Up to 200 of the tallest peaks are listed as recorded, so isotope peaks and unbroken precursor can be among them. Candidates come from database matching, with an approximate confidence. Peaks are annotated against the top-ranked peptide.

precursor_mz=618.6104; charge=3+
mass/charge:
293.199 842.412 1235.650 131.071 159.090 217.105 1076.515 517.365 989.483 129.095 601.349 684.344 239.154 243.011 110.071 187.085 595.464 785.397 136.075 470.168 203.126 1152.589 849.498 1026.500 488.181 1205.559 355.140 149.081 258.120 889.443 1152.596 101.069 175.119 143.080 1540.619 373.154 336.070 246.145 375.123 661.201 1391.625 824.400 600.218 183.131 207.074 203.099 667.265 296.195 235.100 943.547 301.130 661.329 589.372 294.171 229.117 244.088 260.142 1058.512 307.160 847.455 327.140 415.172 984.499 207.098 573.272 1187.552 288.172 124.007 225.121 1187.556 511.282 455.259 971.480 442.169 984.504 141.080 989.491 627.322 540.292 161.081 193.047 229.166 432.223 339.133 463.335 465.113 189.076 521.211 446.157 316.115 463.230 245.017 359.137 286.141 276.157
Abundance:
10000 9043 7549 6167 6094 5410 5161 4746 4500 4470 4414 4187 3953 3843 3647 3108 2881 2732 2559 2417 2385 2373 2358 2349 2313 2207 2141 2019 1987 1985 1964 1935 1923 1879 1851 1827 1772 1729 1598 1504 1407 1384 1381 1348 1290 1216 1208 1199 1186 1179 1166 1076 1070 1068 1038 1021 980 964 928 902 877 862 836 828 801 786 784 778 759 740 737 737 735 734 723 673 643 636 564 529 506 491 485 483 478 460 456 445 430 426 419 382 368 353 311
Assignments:
175.12 → y1 +R
540.29 → y4 +DHI
627.32 → y5 +S
684.34 → y6 +G
785.40 → y7 +T
842.41 → y8 +G
989.48 → y9 +F
1076.52 → y10 +S
1205.56 → y11 +E
1391.63 → y13 +GE
1540.62 → y14 +C[+45.9877]
824.40 → y8-H2O
971.48 → y9-H2O
1058.51 → y10-H2O
1187.55 → y11-H2O
296.20 → b3-H2O
316.12 → GEE internal
336.07 → C[+45.9877]GE internal
465.11 → C[+45.9877]GEE internal
110.07 → imm(H)
Possible identities:
* LSLC[+45.9877]GEESFGTGSDHIR	99%
Modified residues: methylthio (MMTS) blocking on C4 | Molecular formula: C76H120N22O28S2 | Monoisotopic mass: 1852.8084 Da | Error: +0.5 ppm | Bonds covered: 11 of 16 | Measured neutral mass: 1852.809 Da | Order not fixed by the main ion series: L1-L3, G5-E6, D14-I16

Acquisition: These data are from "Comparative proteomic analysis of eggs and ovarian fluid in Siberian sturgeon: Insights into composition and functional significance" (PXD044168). This sample is of Acipenser baerii origin. Digest: trypsin. Note that the instrument was Orbitrap Exploris 480.